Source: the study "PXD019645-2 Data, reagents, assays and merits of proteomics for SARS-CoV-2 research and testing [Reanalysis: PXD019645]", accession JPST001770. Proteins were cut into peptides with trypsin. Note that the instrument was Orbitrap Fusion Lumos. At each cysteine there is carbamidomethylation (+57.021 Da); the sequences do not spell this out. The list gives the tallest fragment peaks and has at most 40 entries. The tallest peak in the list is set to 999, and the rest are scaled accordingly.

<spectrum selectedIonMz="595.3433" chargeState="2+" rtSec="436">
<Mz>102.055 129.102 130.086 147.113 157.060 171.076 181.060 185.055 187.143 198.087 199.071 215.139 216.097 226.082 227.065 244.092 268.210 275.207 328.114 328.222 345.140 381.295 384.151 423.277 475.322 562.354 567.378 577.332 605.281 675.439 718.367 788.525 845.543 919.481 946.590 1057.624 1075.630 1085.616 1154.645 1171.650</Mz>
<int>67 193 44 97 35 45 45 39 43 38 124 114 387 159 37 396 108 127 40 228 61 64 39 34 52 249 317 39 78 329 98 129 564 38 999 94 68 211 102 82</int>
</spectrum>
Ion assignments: y1 +K 147.113 | y2 +K 275.207 | y4 +SI 475.322 | y5 +S 562.354 | y6 +L 675.439 | y7 +L 788.525 | y8 +G 845.543 | y8++ 423.277 | y9 +T 946.590 | y10 +E 1075.630 | b2 +NE 244.092 | b3 +T 345.140 | y1-H2O 129.102 | y1-NH3 130.086 | y10-H2O 1057.624 | b2-H2O 226.082 | b2-NH3 227.065 | b3-NH3 328.114 | b4-H2O 384.151 | a2 216.097 | imm(E) 102.055
Rank 1: NETGLLSSIKK (99%)
Chemical formula: C51H92N14O18
Theoretical neutral mass: 1188.6714 Da
Error: +0.5 ppm
Explained intensity: 69%
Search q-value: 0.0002
Measured neutral mass: 1188.672 Da
Order not shown by the fragments: S8-I9